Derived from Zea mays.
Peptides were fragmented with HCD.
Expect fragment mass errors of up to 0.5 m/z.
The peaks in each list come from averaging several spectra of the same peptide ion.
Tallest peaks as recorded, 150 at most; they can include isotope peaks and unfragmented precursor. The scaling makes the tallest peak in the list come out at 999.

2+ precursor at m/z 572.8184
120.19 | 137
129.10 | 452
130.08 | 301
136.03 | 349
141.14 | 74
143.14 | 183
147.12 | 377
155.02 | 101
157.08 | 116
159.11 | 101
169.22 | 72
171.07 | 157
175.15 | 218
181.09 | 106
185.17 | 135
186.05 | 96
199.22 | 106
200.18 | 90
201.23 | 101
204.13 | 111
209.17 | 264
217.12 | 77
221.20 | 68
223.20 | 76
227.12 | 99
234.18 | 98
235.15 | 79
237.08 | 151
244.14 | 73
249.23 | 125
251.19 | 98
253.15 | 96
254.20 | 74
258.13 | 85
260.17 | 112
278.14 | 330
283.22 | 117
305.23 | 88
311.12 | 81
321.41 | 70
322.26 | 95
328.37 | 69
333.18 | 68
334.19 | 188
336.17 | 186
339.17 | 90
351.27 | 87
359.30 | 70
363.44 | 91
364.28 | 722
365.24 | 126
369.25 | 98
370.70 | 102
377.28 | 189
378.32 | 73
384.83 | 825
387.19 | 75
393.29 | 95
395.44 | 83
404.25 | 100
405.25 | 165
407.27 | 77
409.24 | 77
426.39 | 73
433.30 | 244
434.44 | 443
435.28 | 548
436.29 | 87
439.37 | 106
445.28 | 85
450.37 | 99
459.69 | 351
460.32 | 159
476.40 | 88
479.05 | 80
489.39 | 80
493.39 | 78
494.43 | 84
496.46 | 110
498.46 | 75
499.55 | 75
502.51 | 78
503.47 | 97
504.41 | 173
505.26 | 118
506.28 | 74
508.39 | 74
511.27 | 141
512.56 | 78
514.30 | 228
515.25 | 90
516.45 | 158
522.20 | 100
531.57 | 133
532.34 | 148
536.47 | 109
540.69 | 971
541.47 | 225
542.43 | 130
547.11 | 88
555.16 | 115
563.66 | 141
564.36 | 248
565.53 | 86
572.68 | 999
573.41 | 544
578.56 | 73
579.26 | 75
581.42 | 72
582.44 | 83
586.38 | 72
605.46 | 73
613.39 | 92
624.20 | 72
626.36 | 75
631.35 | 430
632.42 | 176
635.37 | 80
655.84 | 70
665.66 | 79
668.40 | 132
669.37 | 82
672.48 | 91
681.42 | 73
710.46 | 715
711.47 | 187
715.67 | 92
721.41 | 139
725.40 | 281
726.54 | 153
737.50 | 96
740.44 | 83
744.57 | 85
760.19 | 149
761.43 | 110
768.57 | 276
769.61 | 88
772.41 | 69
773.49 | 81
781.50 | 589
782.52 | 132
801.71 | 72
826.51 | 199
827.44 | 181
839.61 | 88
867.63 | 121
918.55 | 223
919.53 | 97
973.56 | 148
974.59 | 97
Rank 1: (+42.01)-ALHAPVHVMK, 0.99
Modifications: acetylation on the N-terminus; Monoisotopic mass: 1143.6223 Da; Share of listed intensity explained: 35%; Backbone bonds with an ion: 8 of 9
Fragment annotation:
129.10 → y1-H2O
147.12 → y1
199.22 → a2
209.17 → b2-H2O
227.12 → b2
260.17 → y2-H2O
278.14 → y2
336.17 → a3
359.30 → y3-H2O
364.28 → b3
365.24 → b3 isotope
377.28 → y3
384.83 → b7 2+
407.27 → a4
434.44 → b8 2+
435.28 → b4
436.29 → b4 isotope
459.69 → y8 2+
514.30 → y4
515.25 → y4 isotope
532.34 → b5
613.39 → y5
631.35 → b6
632.42 → b6 isotope
710.46 → y6
711.47 → y6 isotope
781.50 → y7
782.52 → y7 isotope
918.55 → y8
919.53 → y8 isotope